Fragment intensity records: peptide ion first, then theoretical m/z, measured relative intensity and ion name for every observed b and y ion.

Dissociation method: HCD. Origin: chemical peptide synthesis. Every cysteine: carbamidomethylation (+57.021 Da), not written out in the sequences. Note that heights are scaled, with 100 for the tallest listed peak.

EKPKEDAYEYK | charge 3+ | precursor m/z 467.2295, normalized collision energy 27
147.113 7 (y(1))
301.645 3 (y(4)++)
310.176 30 (y(2))
439.219 7 (y(3))
523.245 11 (y(8)++)
545.756 2 (b(9)++)
571.772 100 (y(9)++)
602.282 15 (y(4))
627.288 1 (b(10)++)
635.819 2 (y(10)++)
673.319 11 (y(5))
788.346 7 (y(6))
917.389 11 (y(7))
1045.484 2 (y(8))

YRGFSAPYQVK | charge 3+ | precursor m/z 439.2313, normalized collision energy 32
147.113 14 (y(1))
246.181 18 (y(2))
306.150 4 (b(5)++)
317.682 100 (y(5)++)
320.172 9 (b(2))
341.669 2 (b(6)++)
374.240 18 (y(3))
377.193 6 (b(3))
524.262 15 (b(4))
537.303 56 (y(4))
611.294 56 (b(5))
634.356 95 (y(5))
682.331 32 (b(6))
705.393 3 (y(6))

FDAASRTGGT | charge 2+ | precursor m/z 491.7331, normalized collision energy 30
120.066 14 (y(1))
177.087 2 (y(2))
263.103 69 (b(2))
334.140 25 (b(3))
360.685 2 (y(8)++)
432.204 6 (b(9)++)
491.257 20 (y(5))
578.289 46 (y(6))
648.310 3 (b(6))
649.326 47 (y(7))
720.363 100 (y(8))
749.358 2 (b(7))
806.379 2 (b(8))
835.390 43 (y(9))
863.401 4 (b(9))

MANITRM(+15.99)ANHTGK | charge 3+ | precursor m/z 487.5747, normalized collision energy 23
203.085 19 (b(2))
204.134 1 (y(2))
305.182 2 (y(3))
317.128 6 (b(3))
344.184 1 (b(6)++)
430.212 2 (b(4))
442.241 1 (y(4))
465.732 3 (y(8)++)
516.256 19 (y(9)++)
556.284 1 (y(5))
572.798 15 (y(10)++)
578.771 1 (b(10)++)
629.295 1 (b(11)++)
629.820 100 (y(11)++)
657.806 2 (b(12)++)
665.338 87 (y(12)++)
774.356 1 (y(7))

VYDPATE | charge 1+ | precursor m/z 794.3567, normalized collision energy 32
249.108 54 (y(2))
320.145 8 (y(3))
378.166 20 (b(3))
417.198 100 (y(4))
475.219 5 (b(4))
532.225 17 (y(5))
546.256 9 (b(5))
647.304 7 (b(6))

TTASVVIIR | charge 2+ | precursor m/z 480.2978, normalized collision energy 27
203.103 30 (b(2))
274.140 2 (b(3))
288.203 3 (y(2))
361.172 3 (b(4))
401.287 10 (y(3))
429.774 1 (y(8)++)
460.240 1 (b(5))
500.355 33 (y(4))
599.424 16 (y(5))
686.456 49 (y(6))
757.493 100 (y(7))
858.541 5 (y(8))